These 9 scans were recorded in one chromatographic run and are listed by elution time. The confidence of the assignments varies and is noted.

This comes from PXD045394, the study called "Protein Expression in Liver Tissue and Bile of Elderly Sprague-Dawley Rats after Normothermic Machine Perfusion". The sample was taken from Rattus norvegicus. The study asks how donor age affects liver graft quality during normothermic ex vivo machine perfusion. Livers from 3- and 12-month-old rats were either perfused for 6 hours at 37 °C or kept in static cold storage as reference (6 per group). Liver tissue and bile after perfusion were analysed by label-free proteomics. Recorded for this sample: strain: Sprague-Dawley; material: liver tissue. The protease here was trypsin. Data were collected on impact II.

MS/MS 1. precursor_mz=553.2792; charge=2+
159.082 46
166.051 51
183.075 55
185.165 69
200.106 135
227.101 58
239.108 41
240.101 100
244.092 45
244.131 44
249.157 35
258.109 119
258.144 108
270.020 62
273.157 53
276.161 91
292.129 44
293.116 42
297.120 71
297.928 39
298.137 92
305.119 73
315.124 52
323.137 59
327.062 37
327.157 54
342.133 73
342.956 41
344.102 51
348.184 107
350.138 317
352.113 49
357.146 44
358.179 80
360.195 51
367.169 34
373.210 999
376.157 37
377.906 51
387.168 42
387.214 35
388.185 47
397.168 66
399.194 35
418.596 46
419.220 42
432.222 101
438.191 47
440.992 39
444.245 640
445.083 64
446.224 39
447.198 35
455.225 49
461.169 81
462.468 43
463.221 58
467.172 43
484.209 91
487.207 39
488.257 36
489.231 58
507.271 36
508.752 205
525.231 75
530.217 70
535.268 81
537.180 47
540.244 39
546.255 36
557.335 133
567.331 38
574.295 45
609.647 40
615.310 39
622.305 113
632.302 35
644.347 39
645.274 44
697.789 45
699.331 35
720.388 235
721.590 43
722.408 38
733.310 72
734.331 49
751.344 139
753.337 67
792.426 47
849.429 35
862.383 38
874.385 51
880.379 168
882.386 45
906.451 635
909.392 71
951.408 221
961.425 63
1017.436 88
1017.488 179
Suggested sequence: AQGEYIAPEK - 99%
Modifications: none
Calculated mass: 1104.5451 Da
Cleavages seen: 7 of 9
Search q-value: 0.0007
Observed mass: 1104.544 Da
Annotation: 183.08 [b2-NH3], 200.11 [b2], 227.10 [int. PE], 240.10 [b3-NH3], 258.14 [y2-H2O], 276.16 [y2], 293.12 [int. EY], 350.14 [int. GEY], 373.21 [y3], 444.25 [y4], 463.22 [int. GEYI], 508.75 [y9-H2O++], 557.34 [y5], 720.39 [y6], 849.43 [y7], 906.45 [y8], 1017.49 [y9-NH3]

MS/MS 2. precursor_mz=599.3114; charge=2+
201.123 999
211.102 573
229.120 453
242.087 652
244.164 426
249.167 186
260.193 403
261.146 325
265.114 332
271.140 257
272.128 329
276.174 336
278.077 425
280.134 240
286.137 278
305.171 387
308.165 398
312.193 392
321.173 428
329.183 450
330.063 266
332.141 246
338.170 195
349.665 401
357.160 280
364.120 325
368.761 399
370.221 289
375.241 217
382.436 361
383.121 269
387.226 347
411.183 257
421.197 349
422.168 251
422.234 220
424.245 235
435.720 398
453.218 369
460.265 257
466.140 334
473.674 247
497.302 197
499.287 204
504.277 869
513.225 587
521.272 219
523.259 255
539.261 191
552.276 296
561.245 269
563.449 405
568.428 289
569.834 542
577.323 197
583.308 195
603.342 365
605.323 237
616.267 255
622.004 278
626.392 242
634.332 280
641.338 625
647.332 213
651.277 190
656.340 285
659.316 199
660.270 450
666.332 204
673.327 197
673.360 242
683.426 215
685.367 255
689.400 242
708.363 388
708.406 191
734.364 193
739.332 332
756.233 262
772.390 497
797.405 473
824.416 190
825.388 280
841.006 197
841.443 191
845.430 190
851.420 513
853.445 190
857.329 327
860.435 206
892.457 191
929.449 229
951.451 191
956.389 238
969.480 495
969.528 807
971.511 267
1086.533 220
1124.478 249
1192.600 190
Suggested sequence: DIGATVHELSR - 95%
Modifications: none
Calculated mass: 1196.6149 Da
Cleavages seen: 6 of 10
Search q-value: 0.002
Taxon: Rattus norvegicus
Observed mass: 1196.608 Da
Annotation: 201.12 [a2], 229.12 [b2], 286.14 [b3], 321.17 [y5++], 375.24 [y3], 504.28 [y4], 641.34 [y5], 824.42 [y7-NH3], 841.44 [y7], 969.53 [y9]

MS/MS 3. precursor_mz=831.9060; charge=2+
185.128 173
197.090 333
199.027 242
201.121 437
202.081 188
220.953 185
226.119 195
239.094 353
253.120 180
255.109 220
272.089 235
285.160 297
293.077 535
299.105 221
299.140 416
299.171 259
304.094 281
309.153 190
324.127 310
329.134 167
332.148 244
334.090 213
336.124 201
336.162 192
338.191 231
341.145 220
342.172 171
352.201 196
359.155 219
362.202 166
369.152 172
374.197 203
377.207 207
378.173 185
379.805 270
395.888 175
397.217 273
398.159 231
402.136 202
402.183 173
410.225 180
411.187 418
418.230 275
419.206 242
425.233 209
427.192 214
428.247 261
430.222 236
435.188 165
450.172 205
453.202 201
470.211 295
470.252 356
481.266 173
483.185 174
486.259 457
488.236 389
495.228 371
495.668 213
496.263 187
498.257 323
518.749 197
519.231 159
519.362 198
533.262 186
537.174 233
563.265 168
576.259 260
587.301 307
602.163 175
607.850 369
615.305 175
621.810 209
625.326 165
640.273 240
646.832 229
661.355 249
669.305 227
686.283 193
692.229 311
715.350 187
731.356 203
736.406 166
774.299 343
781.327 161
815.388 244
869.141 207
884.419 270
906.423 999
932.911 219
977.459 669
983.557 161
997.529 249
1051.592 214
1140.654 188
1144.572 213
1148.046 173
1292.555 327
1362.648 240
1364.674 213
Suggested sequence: GGSVGSAGLAGMGGVQTEK - 40%
Observed mass: 1661.797 Da
Annotation: 202.08 [b3], 377.21 [y3], 427.19 [b6-H2O], 488.24 [y4-NH3], 587.30 [y5-NH3], 661.36 [y6], 731.36 [y16++], 906.42 [y9], 977.46 [y10], 1362.65 [y15]

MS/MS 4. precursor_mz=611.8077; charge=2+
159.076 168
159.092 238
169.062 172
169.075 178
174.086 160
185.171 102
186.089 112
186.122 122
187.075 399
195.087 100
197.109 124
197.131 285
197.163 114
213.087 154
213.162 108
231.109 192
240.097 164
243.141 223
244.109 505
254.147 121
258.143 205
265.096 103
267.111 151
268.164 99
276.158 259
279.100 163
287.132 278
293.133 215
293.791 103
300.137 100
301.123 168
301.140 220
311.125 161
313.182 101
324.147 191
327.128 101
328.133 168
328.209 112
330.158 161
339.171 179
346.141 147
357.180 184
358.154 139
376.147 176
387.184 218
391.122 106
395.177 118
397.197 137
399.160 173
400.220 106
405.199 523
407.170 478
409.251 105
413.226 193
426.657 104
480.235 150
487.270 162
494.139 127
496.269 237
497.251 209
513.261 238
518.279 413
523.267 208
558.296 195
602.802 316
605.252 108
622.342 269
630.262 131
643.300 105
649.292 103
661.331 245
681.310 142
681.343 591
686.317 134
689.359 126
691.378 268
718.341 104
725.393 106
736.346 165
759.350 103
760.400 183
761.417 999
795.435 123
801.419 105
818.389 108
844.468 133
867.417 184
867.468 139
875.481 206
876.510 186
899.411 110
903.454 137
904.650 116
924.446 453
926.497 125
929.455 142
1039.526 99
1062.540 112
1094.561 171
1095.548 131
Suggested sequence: QGIGWYLEEK - 99%
Modifications: none
Calculated mass: 1221.6030 Da
Cleavages seen: 8 of 9
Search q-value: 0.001
Taxon: Rattus norvegicus
Observed mass: 1221.601 Da
Annotation: 159.09 [W immonium], 169.06 [b2-NH3], 186.09 [b2], 258.14 [y2-H2O], 276.16 [y2], 339.17 [b4-NH3], 387.18 [y3-H2O], 405.20 [y3], 407.17 [int. GWY], 518.28 [y4], 602.80 [precursor-H2O++], 681.34 [y5], 867.42 [y6], 924.45 [y7], 929.46 [b8-H2O], 1094.56 [y9]

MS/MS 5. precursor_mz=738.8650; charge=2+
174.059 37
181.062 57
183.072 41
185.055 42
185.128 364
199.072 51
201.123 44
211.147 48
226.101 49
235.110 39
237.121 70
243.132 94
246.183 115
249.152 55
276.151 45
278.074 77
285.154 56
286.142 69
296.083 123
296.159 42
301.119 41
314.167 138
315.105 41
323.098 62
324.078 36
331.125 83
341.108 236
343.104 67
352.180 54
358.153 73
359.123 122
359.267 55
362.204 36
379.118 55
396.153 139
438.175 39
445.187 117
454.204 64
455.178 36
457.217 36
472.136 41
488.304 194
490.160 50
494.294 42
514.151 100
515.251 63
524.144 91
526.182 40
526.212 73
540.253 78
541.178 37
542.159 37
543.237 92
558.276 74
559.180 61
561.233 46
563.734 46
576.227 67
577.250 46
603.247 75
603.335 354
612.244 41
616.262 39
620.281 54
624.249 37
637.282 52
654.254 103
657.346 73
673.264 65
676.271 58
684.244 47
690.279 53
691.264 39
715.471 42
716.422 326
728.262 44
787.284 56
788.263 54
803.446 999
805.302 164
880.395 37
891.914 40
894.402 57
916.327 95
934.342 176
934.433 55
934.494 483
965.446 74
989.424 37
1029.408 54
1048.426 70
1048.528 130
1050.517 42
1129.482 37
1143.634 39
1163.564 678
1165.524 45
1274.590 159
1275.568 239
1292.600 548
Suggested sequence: ALEN[Deamidated]NMSLDEIVK - 95%
Modifications: deamidation on N4
Calculated mass: 1475.7178 Da
Cleavages seen: 10 of 12
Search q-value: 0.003
Taxon: Rattus norvegicus
Observed mass: 1475.715 Da
Annotation: 185.13 [b2], 201.12 [int. SL], 243.13 [int. LE], 246.18 [y2], 296.16 [b3-H2O], 314.17 [b3], 359.27 [y3], 488.30 [y4], 490.16 [int. EN[Deamidated]NM], 526.21 [b5-NH3], 543.24 [b5], 603.34 [y5], 716.42 [y6], 803.45 [y7], 934.49 [y8], 989.42 [b9], 1048.53 [y9], 1163.56 [y10], 1274.59 [y11-H2O], 1275.57 [y11-NH3], 1292.60 [y11]

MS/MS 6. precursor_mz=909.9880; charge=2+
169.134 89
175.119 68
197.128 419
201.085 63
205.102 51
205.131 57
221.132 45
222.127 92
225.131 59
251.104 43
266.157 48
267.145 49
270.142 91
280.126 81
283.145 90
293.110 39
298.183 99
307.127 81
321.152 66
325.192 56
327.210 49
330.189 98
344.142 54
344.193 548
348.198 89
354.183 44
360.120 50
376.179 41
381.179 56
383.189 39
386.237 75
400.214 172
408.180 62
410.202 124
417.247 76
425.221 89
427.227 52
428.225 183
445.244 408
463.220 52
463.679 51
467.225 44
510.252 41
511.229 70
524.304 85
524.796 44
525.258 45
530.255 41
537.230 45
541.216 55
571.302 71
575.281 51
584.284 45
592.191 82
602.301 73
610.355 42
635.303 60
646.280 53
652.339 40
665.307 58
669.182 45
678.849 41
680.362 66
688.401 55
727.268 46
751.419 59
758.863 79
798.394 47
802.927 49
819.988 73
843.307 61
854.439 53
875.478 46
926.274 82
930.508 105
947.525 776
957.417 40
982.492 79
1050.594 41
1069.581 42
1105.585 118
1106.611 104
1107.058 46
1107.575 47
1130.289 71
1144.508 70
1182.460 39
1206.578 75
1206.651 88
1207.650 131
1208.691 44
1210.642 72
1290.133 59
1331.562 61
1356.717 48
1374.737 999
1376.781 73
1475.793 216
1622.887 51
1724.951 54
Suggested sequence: PVFTPATGTPVVGGLSYR - 99%
Modifications: none
Calculated mass: 1817.9676 Da
Cleavages seen: 11 of 17
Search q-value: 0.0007
Taxon: Rattus norvegicus
Observed mass: 1817.961 Da
Annotation: 169.13 [a2], 175.12 [y1], 197.13 [b2], 251.10 [int. SY], 321.15 [y2-NH3], 344.19 [b3], 417.25 [a4], 425.22 [y3], 427.23 [b4-H2O], 445.24 [b4], 524.80 [y10++], 635.30 [y6-NH3], 652.34 [y6], 751.42 [y7], 802.93 [y16-H2O++], 854.44 [b9-H2O], 930.51 [y9-NH3], 947.53 [y9], 1105.59 [y11], 1206.65 [y12], 1207.65 [y12 isotope], 1356.72 [y14-H2O], 1374.74 [y14], 1376.78 [b15-H2O], 1475.79 [y15]

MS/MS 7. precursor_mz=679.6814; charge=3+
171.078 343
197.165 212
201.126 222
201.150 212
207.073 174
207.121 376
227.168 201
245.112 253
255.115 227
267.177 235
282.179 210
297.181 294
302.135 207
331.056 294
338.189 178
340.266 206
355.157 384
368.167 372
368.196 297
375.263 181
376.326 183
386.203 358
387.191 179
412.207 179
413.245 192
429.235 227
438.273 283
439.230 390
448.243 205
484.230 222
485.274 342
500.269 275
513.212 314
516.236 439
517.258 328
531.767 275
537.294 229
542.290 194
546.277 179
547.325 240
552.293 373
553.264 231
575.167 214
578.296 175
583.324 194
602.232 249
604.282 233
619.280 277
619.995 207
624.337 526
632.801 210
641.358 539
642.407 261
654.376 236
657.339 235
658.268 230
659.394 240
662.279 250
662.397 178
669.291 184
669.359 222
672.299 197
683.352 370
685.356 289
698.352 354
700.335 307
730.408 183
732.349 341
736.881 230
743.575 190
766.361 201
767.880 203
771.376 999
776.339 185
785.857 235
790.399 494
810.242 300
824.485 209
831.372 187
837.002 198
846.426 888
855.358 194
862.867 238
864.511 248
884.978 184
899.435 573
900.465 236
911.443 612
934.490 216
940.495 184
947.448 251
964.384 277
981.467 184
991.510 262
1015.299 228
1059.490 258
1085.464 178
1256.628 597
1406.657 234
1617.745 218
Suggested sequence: ANSLVGVQQQLQAFNTYR - 99%
Modifications: none
Calculated mass: 2036.0439 Da
Cleavages seen: 9 of 17
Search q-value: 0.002
Taxon: Rattus norvegicus
Observed mass: 2036.022 Da
Annotation: 368.20 [b4-H2O], 386.20 [b4], 439.23 [y3], 485.27 [b5], 542.29 [b6], 553.26 [y4], 624.34 [b7-NH3], 641.36 [b7], 700.34 [y5], 767.88 [y13-H2O++], 771.38 [y6], 899.44 [y7]

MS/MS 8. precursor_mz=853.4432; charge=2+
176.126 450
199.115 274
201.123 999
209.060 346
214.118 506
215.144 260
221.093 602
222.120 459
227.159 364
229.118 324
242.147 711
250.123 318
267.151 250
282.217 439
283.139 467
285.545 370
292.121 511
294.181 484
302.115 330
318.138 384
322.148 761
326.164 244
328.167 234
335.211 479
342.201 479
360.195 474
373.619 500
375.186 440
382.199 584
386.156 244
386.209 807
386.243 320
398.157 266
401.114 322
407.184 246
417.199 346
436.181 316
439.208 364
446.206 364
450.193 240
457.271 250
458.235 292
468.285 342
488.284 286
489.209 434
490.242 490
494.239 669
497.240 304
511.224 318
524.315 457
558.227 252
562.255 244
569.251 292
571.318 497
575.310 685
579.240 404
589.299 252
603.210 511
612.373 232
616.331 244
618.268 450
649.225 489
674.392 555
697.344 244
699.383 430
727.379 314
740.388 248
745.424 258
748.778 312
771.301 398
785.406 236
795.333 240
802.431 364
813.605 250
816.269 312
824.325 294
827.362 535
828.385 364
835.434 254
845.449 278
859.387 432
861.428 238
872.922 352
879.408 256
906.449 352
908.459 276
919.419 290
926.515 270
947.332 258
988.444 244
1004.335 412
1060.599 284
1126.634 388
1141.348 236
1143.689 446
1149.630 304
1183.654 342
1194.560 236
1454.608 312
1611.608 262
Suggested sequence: VEFFGPGVAQLSIADR - 45%
Observed mass: 1704.872 Da
Annotation: 201.12 [a2], 229.12 [b2], 674.39 [y6], 785.41 [y7-NH3], 802.43 [y7], 1126.63 [y11], 1183.65 [y12]

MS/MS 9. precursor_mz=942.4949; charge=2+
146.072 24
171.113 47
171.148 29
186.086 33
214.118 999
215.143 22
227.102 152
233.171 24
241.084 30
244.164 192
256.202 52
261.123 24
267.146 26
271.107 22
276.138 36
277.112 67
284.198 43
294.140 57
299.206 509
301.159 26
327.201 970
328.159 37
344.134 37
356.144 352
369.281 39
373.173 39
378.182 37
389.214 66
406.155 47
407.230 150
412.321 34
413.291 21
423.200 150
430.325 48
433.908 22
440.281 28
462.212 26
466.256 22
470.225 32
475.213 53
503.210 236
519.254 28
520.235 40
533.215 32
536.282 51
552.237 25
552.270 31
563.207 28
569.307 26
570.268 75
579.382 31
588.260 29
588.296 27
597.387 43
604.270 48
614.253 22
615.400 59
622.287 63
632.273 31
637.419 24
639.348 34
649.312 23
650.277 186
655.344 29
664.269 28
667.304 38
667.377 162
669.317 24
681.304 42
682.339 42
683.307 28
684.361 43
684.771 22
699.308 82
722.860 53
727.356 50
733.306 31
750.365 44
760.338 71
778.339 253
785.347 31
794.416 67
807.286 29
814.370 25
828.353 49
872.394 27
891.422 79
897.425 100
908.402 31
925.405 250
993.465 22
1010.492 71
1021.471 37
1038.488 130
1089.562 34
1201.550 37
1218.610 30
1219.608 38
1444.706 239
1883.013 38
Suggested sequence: [Carbamyl]-LGLIPEEFFQFLYPK - 90%
Modifications: carbamylation on the N-terminus
Calculated mass: 1882.9869 Da
Cleavages seen: 8 of 14
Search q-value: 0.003
Taxon: Rattus norvegicus
Observed mass: 1882.975 Da
Annotation: 171.11 [int. GL], 214.12 [b2], 227.10 [int. PE], 244.16 [y2], 261.12 [int. YP], 284.20 [int. GLI], 299.21 [a3], 327.20 [b3], 356.14 [int. PEE], 389.21 [y3-H2O], 407.23 [y3], 423.20 [int. FFQ], 440.28 [b4], 503.21 [int. PEEF], 536.28 [int. FQFL], 570.27 [int. FFQF], 650.28 [int. PEEFF], 667.38 [y5], 722.86 [y11++], 778.34 [int. PEEFFQ], 1089.56 [b9], 1218.61 [y9], 1219.61 [y9 isotope], 1444.71 [y11]